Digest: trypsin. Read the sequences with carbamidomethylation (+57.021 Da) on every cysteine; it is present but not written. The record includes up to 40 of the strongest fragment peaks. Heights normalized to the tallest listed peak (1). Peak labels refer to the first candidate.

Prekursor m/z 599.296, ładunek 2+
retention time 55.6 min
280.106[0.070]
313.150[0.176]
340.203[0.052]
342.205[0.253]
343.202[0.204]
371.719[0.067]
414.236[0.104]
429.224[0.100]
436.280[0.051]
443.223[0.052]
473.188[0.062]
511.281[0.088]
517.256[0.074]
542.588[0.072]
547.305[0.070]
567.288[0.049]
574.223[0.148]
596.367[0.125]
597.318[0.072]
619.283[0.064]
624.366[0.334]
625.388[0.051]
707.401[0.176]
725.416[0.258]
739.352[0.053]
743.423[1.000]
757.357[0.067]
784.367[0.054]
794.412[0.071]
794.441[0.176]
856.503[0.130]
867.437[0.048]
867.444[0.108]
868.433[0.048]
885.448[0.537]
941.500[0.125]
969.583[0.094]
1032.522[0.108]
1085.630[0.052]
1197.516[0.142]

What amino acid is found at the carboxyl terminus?
F = phenylalanine.

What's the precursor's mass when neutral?
1196.577 Da, obtained as 2 × (m/z − 1.00728).

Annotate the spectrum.
313.150 -> y(2) | 414.236 -> b(4) | 443.223 -> b(8)^2 | 473.188 -> y(3) | 511.281 -> b(5) | 574.223 -> y(4) | 597.318 -> internal PSTPIT | 624.366 -> b(6) | 707.401 -> b(7)-H2O | 725.416 -> b(7) | 784.367 -> y(6) | 867.437 -> b(8)-H2O | 868.433 -> b(8)-NH3 | 885.448 -> b(8) | 1032.522 -> b(9)

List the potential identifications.
KPSTPITCFF
Chance of being right: 0.99

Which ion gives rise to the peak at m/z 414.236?
mz=414.236; ion=b(4); description=the first 4 residues (KPST), charge 1+